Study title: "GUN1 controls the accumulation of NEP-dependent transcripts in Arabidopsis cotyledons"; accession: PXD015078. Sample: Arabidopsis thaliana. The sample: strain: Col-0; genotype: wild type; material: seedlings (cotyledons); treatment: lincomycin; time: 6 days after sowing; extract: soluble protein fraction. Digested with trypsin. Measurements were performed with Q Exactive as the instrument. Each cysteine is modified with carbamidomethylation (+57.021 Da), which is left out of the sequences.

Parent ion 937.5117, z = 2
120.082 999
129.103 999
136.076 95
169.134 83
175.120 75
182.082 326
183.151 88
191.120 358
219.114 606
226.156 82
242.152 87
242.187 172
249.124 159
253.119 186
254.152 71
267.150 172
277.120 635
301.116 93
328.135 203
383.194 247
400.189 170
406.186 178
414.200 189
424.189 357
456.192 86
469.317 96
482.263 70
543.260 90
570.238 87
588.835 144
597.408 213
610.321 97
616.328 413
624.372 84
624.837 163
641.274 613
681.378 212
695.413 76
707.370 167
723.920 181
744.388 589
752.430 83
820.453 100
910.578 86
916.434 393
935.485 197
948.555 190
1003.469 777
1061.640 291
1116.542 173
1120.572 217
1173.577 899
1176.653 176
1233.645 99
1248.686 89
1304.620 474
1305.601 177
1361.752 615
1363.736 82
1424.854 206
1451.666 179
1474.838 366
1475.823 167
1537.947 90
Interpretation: LKPLGDAGPVIDAGGIFAY (50%) or LKPIGDAGPVIDAGGIFAY (50%)
What each peak is under the best match:
| m/z | ion |
|---|---|
| 120.08 | immonium F |
| 1361.75 | b15 |
| 1474.84 | b16 |
| 182.08 | y1 |
| 1061.64 | b11 |
| 383.19 | int PLGD |
| 681.38 | b15²⁺ |
| 948.56 | b10 |
| 253.12 | y2 |
| 1176.65 | b12 |
| 242.19 | b2 |
| 400.19 | y3 |
| 588.84 | b12²⁺ |
| 136.08 | immonium Y |
| 301.12 | int GDAG |
| 624.37 | b6 |
| 752.43 | b8 |
| 695.41 | b7 |
| 254.15 | int GPV |